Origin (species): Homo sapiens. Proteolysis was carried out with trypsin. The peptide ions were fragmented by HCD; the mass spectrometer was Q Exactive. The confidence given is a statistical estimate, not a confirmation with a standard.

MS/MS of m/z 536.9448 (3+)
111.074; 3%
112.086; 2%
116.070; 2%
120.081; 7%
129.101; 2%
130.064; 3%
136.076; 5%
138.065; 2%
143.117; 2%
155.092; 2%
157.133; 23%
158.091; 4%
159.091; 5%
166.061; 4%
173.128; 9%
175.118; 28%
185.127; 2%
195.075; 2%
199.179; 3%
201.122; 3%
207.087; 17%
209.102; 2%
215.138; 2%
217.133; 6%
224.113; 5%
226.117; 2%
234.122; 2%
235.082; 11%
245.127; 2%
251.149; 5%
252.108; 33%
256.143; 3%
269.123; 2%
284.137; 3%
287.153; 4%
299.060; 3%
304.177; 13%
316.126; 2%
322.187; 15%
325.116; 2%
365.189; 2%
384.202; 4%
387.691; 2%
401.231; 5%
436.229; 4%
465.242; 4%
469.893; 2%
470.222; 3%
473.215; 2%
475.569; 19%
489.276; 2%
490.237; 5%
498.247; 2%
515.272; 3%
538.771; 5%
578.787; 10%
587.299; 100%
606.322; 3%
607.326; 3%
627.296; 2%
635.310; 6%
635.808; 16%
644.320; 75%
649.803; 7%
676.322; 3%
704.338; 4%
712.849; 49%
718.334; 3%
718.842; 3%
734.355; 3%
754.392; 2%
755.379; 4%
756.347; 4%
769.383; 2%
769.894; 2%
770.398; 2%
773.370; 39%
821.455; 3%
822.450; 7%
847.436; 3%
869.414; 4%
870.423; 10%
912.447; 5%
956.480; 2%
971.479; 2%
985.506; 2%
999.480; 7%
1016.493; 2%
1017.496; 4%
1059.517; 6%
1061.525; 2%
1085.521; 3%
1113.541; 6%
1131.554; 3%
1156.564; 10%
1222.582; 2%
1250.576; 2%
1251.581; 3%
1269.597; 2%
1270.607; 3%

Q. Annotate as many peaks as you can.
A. 175.118 -> y1; 490.237 -> y3; 676.322 -> y4; 773.370 -> y5; 465.242 -> y6++; 538.771 -> y7++; 587.299 -> y8++; 644.320 -> y9++; 712.849 -> y10++; 475.569 -> y10+++; 185.127 -> b2; 322.187 -> b3; 436.229 -> b4; 158.091 -> y1-NH3; 473.215 -> y3-NH3; 756.347 -> y5-NH3; 912.447 -> y6-NH3; 1059.517 -> y7-NH3; 1156.564 -> y8-NH3; 578.787 -> y8-NH3++; 1270.607 -> y9-NH3; 635.310 -> y9-H2O++; 635.808 -> y9-NH3++; 704.338 -> y10-NH3++; 304.177 -> b3-H2O; 515.272 -> b5-H2O; 157.133 -> a2; 217.133 -> int PF-CO; 224.113 -> int HN-CO; 245.127 -> int PF; 251.149 -> int IH; 252.108 -> int HN; 256.143 -> int PW-CO; 284.137 -> int PW; 316.126 -> int WE; 365.189 -> int IHN; 401.231 -> int PFR; 112.086 -> Imm-R-NH3; 120.081 -> Imm-F; 159.091 -> Imm-W

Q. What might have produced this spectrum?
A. AIHNPFRPWWER (prob. 99%)